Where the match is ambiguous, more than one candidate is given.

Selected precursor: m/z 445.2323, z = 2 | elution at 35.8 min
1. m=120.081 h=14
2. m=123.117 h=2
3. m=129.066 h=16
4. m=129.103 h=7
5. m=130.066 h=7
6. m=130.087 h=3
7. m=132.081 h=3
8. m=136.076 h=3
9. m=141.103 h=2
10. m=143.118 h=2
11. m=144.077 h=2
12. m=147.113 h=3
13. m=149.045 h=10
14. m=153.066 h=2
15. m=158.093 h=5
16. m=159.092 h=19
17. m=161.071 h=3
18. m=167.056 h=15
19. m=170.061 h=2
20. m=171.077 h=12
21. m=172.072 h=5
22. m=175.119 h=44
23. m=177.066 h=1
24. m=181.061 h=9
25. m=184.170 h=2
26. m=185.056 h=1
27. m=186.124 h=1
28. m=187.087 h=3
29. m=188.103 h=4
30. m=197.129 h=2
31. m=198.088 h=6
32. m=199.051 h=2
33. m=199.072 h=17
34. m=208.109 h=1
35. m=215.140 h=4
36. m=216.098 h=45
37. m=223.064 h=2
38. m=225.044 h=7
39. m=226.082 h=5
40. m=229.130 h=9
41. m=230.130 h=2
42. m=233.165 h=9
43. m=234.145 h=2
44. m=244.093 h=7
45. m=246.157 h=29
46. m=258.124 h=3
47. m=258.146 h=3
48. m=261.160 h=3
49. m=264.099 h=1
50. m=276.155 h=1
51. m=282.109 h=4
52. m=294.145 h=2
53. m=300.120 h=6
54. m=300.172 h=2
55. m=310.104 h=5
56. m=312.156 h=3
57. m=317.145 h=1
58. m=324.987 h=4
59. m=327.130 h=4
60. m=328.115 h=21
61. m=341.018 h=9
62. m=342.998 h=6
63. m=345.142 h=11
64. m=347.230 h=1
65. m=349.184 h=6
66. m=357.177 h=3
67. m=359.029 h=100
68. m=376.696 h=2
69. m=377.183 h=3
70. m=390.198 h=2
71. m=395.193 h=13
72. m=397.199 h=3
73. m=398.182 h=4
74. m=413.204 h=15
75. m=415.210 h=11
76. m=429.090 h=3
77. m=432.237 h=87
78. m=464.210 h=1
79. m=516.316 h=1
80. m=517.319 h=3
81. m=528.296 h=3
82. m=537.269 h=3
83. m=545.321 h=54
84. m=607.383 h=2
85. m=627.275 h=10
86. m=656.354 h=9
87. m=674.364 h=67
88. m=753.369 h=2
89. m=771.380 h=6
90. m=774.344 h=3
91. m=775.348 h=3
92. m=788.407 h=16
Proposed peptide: TNELWAR
Est. probability: 99%
Calculated monoisotopic mass: 888.4454 Da
Mass error: +5.3 ppm
Share of listed intensity explained: 57%
Bond coverage: 6 of 6
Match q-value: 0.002
Protein match: Nucleoporin NUP57 (NUP57, P48837)
Measured neutral mass: 888.450 Da
Peaks accounted for: {"158.093": "y1-17", "159.092": "Imm-W", "175.119": "y1", "188.103": "a2", "198.088": "b2-18", "199.072": "b2-17", "216.098": "b2", "226.082": "internal NE-18", "229.130": "y2-17", "230.130": "internal WA-28", "244.093": "internal NE", "246.157": "y2", "258.124": "internal WA", "300.172": "internal LW", "317.145": "a3", "327.130": "b3-18", "328.115": "b3-17", "345.142": "b3", "357.177": "internal NEL", "415.210": "y3-17", "432.237": "y3", "528.296": "y4-17", "545.321": "y4", "627.275": "b5-17", "656.354": "y5-18", "674.364": "y5", "771.380": "y6-17", "788.407": "y6"}

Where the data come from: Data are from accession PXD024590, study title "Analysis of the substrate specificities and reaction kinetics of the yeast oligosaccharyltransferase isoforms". Sample source (organism): Saccharomyces cerevisiae. Immunopurified OST complexes (Ost4-1D4 tag) digested by FASP with trypsin; for site occupancy, peptides deglycosylated with EndoH; C18 ZipTip desalting; nanoLC C18 on Q Exactive, HCD data-dependent MS/MS (400–2000 m/z for occupancy, 800–2000 m/z for glycoprofiling). Conditions of this sample: strain: BY4742 derivative; material: purified oligosaccharyltransferase complex; genotype: OST3 complex only (ost6 deletion, OST3 overexpression, OST4-1D4 tag); extract: tryptic peptides, EndoH deglycosylated. Digestion of the proteins employed trypsin. Instrument used: Q Exactive. Fragmentation used: HCD.